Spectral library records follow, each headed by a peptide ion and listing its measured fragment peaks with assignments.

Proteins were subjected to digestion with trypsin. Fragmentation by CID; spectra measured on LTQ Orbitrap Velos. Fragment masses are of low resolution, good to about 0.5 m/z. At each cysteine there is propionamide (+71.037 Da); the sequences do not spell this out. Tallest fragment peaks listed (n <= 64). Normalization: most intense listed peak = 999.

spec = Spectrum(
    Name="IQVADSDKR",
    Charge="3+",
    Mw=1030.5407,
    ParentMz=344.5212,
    mz=[395.9, 459.9, 451.1, 242.2, 253.2, 451.7, 303.2, 225.1, 396.7, 488.2, 131.1, 527.3, 489.3, 332.9, 310.8, 386.7, 337.4, 300.9, 243.2],
    rel=[999, 265, 254, 135, 117, 90, 49, 42, 27, 25, 20, 19, 16, 15, 15, 12, 12, 12, 12],
    ann=["y7(2+)", "y8(2+)", "y8-H2O(2+) or y8-NH3(2+)", "b2", "y4(2+)", "", "y2", "b2-NH3", "", "y4-NH3", "", "b5", "", "", "", "", "", "", ""]
)
Conf.: secure

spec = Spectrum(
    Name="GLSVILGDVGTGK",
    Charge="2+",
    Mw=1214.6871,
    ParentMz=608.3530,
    mz=[633.4, 583.4, 746.4, 599.2, 859.5, 754.4, 462.3, 565.4, 452.3, 470.3, 576.3, 509.4, 590.2, 561.4, 717.5, 584.4, 655.3, 632.4, 389.3, 595.2, 703.5, 805.3, 788.5, 774.5, 339.2, 911.5, 498.3, 586.7, 596.3, 555.4, 442.3, 854.6, 362.2, 1017.5, 773.4, 698.4, 591.3, 699.5, 513.3, 640.5, 461.3, 804.2, 305.2, 1069.6, 1012.6, 755.5, 517.3, 744.6, 1068.6, 718.5, 357.3, 692.1, 845.5, 789.5, 1018.4, 505.4, 901.6, 743.9, 582.7, 1045.6, 550.5, 747.4, 480.2, 723.2],
    rel=[999, 542, 523, 430, 315, 304, 296, 232, 190, 174, 166, 164, 152, 151, 148, 139, 137, 135, 127, 126, 122, 121, 119, 116, 114, 114, 101, 100, 95, 93, 88, 88, 84, 83, 82, 82, 77, 74, 72, 71, 68, 67, 67, 67, 67, 66, 66, 63, 63, 58, 57, 56, 55, 53, 52, 52, 51, 49, 47, 46, 43, 43, 42, 42],
    ann=["y7", "b6", "y8", "p-H2O(2+)", "y9", "", "", "b6-H2O", "b5-H2O", "b5", "y6", "", "", "", "", "b6 isotope", "", "", "", "", "", "", "", "", "b4-H2O", "b10", "", "", "", "", "a5", "b9", "y4", "", "", "", "", "", "", "b7", "y5", "", "y3", "b12", "b11", "b8", "", "", "", "", "b4", "", "", "", "", "", "", "", "", "y11", "", "y8 isotope", "", ""]
)
Conf.: secure